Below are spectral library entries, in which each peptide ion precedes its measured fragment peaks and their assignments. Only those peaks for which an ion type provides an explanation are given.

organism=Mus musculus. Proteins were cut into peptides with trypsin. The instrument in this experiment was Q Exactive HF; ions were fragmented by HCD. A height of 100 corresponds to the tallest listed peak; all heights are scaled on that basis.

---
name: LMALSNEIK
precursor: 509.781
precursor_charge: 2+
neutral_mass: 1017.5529
masses: [129.102, 130.086, 147.112, 157.133, 175.089, 185.128, 201.122, 203.083, 217.136, 244.091, 245.130, 260.195, 316.167, 331.123, 444.207, 503.282, 590.313, 703.396, 774.433, 905.471]
heights: [20, 17, 25, 10, 5, 6, 6, 6, 95, 6, 36, 21, 11, 16, 11, 6, 31, 26, 100, 22]
ion: ["y1-H2O", "y1-NH3", "y1", "int AL-CO", "int MA-CO", "int AL", "int LS", "int MA", "a2", "int NE", "b2", "y2", "b3", "int SNE", "int LSNE", "y4", "y5", "y6", "y7", "y8"]
Posterior probability: 99%

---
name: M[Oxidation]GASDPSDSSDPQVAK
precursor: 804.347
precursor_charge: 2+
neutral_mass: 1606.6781
masses: [129.102, 141.065, 147.113, 177.068, 185.091, 200.138, 205.063, 212.102, 218.149, 226.117, 248.105, 258.089, 274.102, 276.100, 282.107, 299.134, 300.118, 317.218, 325.186, 331.124, 335.137, 345.121, 363.131, 396.222, 414.160, 460.149, 478.158, 542.327, 565.767, 589.208, 744.386, 831.417, 946.446, 1002.356, 1033.472, 1066.357, 1112.514, 1113.513, 1130.527, 1245.551, 1291.473, 1332.585]
heights: [8, 8, 9, 6, 3, 3, 64, 14, 17, 12, 10, 4, 3, 51, 3, 5, 5, 11, 11, 3, 4, 10, 11, 7, 18, 13, 41, 100, 19, 21, 6, 15, 9, 3, 14, 6, 4, 5, 90, 10, 3, 17]
ion: ["y1-H2O", "b2-CH4SO", "y1", "a2", "int PS", "y2-H2O", "b2", "b3-CH4SO", "y2", "int PQ", "a3", "b3-H2O", "int ASD", "b3", "int SDP-H2O", "b4-CH4SO", "int SDP", "y3", "int PQV", "int GASD", "a4", "b4-H2O", "b4", "int PQVA", "b5-CH4SO", "b5-H2O", "b5", "y5", "y11 2+", "int PSDSSD", "y7", "y8", "y9", "b11-CH4SO", "y10", "b11", "y11-H2O", "y11-H2O isotope", "y11", "y12", "b13", "y13"]
Posterior probability: 99%

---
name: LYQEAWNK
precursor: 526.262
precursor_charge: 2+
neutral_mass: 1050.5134
masses: [129.102, 130.086, 136.075, 147.112, 159.091, 244.128, 249.158, 261.154, 277.153, 329.144, 379.184, 447.233, 518.271, 647.312, 758.345, 775.371, 938.433]
heights: [41, 12, 100, 21, 48, 7, 64, 22, 11, 10, 6, 16, 19, 18, 28, 26, 18]
ion: ["y1-H2O", "y1-NH3", "imm. Y", "y1", "imm. W", "y2-NH3", "a2", "y2", "b2", "int QEA", "y6-H2O 2+", "y3", "y4", "y5", "y6-NH3", "y6", "y7"]
Posterior probability: 99%